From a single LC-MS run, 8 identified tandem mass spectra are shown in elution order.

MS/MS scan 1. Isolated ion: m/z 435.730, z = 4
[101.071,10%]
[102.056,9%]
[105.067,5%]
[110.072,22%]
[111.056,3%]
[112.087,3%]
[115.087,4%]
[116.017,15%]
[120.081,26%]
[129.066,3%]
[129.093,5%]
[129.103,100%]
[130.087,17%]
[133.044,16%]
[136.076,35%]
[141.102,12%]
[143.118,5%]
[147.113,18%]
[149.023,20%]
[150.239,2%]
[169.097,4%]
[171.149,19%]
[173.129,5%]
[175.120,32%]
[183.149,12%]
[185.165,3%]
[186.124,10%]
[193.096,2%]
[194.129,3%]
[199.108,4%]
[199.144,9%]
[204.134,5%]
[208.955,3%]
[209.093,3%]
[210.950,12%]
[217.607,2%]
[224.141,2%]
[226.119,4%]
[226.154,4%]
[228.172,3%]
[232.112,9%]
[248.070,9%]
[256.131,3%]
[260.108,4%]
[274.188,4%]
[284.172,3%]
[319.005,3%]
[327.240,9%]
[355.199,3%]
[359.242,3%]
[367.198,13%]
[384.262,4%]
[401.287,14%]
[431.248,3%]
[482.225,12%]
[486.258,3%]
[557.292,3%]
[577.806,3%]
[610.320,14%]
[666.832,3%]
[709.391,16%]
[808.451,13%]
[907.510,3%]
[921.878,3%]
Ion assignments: 147.113: y1 +K | 204.134: y2 +G | 367.198: y3 +Y | 482.225: y4 +D | 610.320: y5 +K | 709.391: y6 +V | 355.199: y6^2+ | 808.451: y7 +V | 129.103: y1-18 | 130.087: y1-17 | 186.124: y2-18 | 143.118: a1 | 327.240: VVK internal | 133.044: imm C(cam) | 136.076: imm Y
Putative IDs:
1. [Acetyl]-KVVGC[Carbamidomethyl]SC[Carbamidomethyl]VVVKDYGK [good]
Chemical formula: C75H126N20O23S2
Order taken from the database: K1-V8

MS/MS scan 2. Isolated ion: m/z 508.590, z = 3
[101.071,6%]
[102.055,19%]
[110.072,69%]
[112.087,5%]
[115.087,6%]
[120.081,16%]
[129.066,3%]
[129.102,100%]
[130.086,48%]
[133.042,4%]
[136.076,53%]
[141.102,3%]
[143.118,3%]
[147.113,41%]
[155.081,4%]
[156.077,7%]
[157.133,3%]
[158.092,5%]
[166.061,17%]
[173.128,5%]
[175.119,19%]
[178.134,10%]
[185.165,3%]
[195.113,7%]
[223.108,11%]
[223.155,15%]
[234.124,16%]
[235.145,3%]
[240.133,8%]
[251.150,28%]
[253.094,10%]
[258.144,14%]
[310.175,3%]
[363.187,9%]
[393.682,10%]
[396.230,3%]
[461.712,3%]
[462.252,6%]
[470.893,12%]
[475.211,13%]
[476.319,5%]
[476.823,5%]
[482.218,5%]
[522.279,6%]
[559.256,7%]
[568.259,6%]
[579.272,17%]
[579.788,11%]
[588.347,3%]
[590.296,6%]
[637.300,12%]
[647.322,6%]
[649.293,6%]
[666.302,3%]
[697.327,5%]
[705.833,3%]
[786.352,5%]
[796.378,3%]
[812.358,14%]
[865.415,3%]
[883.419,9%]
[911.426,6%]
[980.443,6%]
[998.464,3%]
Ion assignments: 147.113: y1 +K | 363.187: y3 +SE | 462.252: y4 +V | 522.279: y8^2+ | 579.788: y9^2+ +D | 705.833: y11^2+ +HN[Deamidated] | 470.893: y11^3+ | 251.150: b2 +LH | 637.300: b5 +N[Deamidated]DR | 129.102: y1-18 | 130.086: y1-17 | 258.144: y2-18 | 697.327: y11-17^2+ | 223.155: a2 | 253.094: HN[Deamidated] internal | 102.055: imm E | 110.072: imm H | 112.087: imm R-17 | 136.076: imm Y
Putative IDs:
1. LHN[Deamidated]DRVYYVSEK [firm]
Chemical formula: C68H102N18O22
Order taken from the database: V6-Y8, S10-E11

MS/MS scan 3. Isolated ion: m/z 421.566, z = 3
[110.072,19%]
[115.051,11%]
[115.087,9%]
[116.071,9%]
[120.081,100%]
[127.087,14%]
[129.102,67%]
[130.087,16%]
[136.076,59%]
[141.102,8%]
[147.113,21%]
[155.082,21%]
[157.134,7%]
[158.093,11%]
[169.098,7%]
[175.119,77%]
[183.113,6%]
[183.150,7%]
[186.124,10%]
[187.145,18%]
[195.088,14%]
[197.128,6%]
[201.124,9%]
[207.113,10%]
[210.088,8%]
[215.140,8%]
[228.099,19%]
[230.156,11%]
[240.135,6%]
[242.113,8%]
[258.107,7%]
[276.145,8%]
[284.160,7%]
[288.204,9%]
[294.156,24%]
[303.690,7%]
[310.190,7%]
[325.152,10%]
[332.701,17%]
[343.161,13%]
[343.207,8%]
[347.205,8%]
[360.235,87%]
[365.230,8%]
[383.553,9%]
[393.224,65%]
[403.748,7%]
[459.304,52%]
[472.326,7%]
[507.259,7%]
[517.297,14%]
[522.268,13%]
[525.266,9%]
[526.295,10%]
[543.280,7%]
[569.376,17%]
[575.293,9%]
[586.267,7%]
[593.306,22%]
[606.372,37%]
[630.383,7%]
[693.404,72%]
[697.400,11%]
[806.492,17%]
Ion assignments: 175.119: y1 +R | 360.235: y3 +GK | 459.304: y4 +V | 230.156: y4^2+ | 606.372: y5 +F | 303.690: y5^2+ | 693.404: y6 +S | 347.205: y6^2+ | 806.492: y7 +L | 403.748: y7^2+ | 526.295: y10^2+ +GST | 383.553: y11^3+ +P | 115.051: b2 +GG | 158.093: y1-17 | 343.207: y3-17 | 517.297: y10-18^2+ | 127.087: GP-28 internal | 155.082: GP internal | 183.113: LS-18 internal | 186.124: GK internal | 187.145: TL-28 internal | 197.128: TL-18 internal | 201.124: LS internal | 215.140: TL internal | 242.113: PGS internal | 343.161: PGST internal | 543.280: PGSTLS internal | 120.081: imm F
Putative IDs:
1. GGPGSTLSFVGKR [firm]
Chemical formula: C55H91N17O17
Order taken from the database: G4-T6, G11-K12

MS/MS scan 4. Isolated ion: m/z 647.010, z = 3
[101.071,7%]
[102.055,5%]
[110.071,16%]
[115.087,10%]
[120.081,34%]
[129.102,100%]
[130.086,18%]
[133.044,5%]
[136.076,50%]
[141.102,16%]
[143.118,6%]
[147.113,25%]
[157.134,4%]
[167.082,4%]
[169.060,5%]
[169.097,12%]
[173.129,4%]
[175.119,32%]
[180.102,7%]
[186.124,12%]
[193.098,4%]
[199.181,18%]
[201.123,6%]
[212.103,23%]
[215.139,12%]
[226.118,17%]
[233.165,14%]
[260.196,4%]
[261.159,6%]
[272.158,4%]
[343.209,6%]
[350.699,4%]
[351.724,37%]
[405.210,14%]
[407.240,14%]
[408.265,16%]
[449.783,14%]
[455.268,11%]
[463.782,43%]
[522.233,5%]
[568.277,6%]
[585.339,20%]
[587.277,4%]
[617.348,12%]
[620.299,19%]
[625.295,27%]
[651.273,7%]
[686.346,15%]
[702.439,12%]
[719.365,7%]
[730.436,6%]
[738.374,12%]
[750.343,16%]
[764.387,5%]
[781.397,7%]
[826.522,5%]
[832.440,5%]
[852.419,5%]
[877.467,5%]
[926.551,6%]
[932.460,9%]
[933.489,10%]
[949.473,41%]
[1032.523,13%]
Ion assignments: 147.113: y1 +K | 261.159: y2 +N | 405.210: y4 +GS | 568.277: y5 +Y | 625.295: y6 +G | 738.374: y7 +I | 852.419: y8 +N | 949.473: y9 +P | 617.348: b5 | 730.436: b6 +I | 129.102: y1-18 | 130.086: y1-17 | 926.551: b8-64 | 702.439: a6 | 101.071: imm Q | 120.081: imm F | 136.076: imm Y
Putative IDs:
1. RFKGQILM[Oxidation]PNIGYGSNK [firm]
Chemical formula: C86H139N25O24S
Order taken from the database: R1-Q5, L7-M8, G14-S15

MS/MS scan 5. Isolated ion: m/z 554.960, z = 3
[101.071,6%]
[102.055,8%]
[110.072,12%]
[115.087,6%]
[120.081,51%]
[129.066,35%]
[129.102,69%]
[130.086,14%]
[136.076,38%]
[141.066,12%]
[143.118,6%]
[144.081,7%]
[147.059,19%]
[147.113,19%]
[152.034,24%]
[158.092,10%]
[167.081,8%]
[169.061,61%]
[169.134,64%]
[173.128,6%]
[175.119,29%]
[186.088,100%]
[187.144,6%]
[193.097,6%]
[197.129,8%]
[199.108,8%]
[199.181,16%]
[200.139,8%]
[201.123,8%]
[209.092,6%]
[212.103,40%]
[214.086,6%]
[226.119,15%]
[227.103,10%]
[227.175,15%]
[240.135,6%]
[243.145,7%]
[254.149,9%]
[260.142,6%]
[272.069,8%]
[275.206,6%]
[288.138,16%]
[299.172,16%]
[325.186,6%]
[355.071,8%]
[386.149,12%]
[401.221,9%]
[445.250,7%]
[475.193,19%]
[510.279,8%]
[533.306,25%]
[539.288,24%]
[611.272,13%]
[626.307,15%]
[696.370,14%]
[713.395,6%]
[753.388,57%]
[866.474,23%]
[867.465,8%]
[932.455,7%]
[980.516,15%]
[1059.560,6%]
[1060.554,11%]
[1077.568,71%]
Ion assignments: 147.113: y1 +K | 275.206: y2 +K | 533.306: y5 +GSN | 696.370: y6 +Y | 753.388: y7 +G | 866.474: y8 +I | 980.516: y9 +N | 1077.568: y10 +P | 539.288: y10^2+ | 129.102: y1-18 | 130.086: y1-17 | 1059.560: y10-18 | 325.186: PNI internal | 101.071: imm Q | 136.076: imm Y
Putative IDs:
1. [Carbamyl]-GQILMPNIGYGSNKK [firm]
Chemical formula: C72H119N21O22S
Order taken from the database: G1-M5, G11-N13

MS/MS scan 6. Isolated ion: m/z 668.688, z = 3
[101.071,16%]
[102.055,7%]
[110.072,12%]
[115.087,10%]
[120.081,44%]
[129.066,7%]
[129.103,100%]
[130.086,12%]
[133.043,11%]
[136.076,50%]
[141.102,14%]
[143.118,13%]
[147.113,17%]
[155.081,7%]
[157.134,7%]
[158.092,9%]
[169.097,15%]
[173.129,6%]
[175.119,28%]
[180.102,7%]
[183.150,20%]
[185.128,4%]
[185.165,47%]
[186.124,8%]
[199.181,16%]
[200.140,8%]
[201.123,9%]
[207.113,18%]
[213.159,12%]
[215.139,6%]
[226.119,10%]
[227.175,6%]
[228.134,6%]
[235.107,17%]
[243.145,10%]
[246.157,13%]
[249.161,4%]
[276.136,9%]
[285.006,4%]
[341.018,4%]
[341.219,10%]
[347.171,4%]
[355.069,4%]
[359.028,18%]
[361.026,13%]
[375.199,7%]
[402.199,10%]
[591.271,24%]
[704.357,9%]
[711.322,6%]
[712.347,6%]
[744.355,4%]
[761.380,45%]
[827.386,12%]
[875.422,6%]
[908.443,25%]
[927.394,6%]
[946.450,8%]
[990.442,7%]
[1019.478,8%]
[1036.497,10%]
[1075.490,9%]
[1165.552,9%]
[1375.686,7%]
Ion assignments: 175.119: y1 +R | 246.157: y2 +A | 375.199: y3 +E | 591.271: y5 +SE | 704.357: y6 +I | 761.380: y7 +G | 908.443: y8 +F | 1036.497: y9 +Q | 1165.552: y10 +E | 1375.686: y12 +PL | 158.092: y1-17 | 744.355: y7-17 | 1019.478: y9-17 | 249.161: b5-17^2+ | 402.199: TGKD internal | 101.071: imm Q | 102.055: imm E | 120.081: imm F
Putative IDs:
1. KVTGKDPLEQFGISEEAR [firm]
Chemical formula: C87H142N24O30
Order taken from the database: K1-D6, P7-L8, S14-E15

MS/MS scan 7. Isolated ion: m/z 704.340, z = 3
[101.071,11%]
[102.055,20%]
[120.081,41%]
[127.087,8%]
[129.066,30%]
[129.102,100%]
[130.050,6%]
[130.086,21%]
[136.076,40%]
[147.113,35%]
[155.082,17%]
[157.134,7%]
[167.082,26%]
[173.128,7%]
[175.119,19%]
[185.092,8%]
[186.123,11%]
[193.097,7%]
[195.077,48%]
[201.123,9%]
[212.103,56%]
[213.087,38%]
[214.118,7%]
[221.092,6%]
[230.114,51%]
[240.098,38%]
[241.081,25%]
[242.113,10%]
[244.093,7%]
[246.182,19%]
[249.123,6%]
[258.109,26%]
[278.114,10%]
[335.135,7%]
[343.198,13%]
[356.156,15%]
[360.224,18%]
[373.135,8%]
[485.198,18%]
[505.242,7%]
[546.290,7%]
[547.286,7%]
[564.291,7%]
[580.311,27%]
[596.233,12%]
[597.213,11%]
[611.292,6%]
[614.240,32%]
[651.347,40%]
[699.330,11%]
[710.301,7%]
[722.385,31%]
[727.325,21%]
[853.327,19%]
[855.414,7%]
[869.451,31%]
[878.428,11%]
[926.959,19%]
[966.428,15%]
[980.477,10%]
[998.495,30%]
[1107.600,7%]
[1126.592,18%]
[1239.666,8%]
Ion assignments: 147.113: y1 +K | 246.182: y2 +V | 360.224: y3 +N | 580.311: y5 +GY | 651.347: y6 +A | 722.385: y7 +A | 869.451: y8 +F | 998.495: y9 +E | 1126.592: y10 +K | 1239.666: y11 +I | 878.428: y16^2+ | 926.959: y17^2+ +P | 258.109: b2 +QE | 129.102: y1-18 | 130.086: y1-17 | 343.198: y3-17 | 980.477: y9-18 | 240.098: b2-18 | 241.081: b2-17 | 596.233: b6-17 | 853.327: b8-18 | 101.071: a1 | 230.114: a2 | 127.087: PG-28 internal | 129.066: AG internal | 155.082: PG internal | 186.123: NV-28 internal | 193.097: GY-28 internal | 214.118: NV internal | 221.092: GY internal | 242.113: PGS internal | 244.093: NE internal | 278.114: YN internal | 335.135: GYN internal | 356.156: PGSN internal | 373.135: NEE internal | 485.198: PGSNE internal | 614.240: PGSNEE internal | 102.055: imm E | 120.081: imm F | 136.076: imm Y
Putative IDs:
1. QEPGSNEEIKEFAAGYNVK via the M+1 peak [good]
Chemical formula: C92H140N24O33
Order taken from the database: Q1-E2, G4-E8, G15-Y16

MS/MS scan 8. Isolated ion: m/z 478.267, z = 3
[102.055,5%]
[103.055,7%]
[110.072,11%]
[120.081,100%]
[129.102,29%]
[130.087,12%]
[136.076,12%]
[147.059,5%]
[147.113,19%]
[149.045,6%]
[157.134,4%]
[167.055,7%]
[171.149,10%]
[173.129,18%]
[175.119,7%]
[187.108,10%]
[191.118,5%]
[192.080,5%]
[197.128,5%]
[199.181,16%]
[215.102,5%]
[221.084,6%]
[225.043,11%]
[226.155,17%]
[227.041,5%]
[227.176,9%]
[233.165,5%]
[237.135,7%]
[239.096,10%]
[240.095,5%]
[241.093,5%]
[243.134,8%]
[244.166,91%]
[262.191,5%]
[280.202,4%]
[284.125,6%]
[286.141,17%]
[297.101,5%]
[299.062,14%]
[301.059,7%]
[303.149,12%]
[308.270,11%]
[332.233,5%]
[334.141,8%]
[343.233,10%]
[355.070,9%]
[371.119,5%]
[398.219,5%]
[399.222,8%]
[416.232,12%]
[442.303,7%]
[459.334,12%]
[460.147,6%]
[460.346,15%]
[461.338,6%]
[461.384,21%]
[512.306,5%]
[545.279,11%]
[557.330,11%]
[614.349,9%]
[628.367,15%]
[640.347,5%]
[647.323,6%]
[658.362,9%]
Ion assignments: 147.113: y1 +K | 244.166: y2 +P | 343.233: y3 +V | 442.303: y4 +V | 557.330: y5 +D | 628.367: y6 +A | 303.149: b2 +[Carbamyl]-MK | 416.232: b3 +I | 545.279: b4 +E | 658.362: b5 +L | 129.102: y1-18 | 130.087: y1-17 | 226.155: y2-18 | 398.219: b3-18 | 640.347: b5-18 | 147.059: a1 | 187.108: DV-28 internal | 197.128: VP internal | 215.102: DV internal | 243.134: IE internal | 286.141: ADV internal | 334.141: FAD internal | 102.055: imm E | 120.081: imm F
Putative IDs:
1. [Carbamyl]-MKIELFADVVPK [firm]
Chemical formula: C66H109N15O18S
Order taken from the database: M1-K2

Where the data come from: The sample derives from Homo sapiens. Conditions of this sample: strain: primary human umbilical vein endothelial cells (HUVEC); material: cells; extract: nuclear protein fraction; treatment: untreated control; method: Q Exactive, data-dependent label-free. Enzyme used for proteolysis: trypsin. Acquired with HCD fragmentation.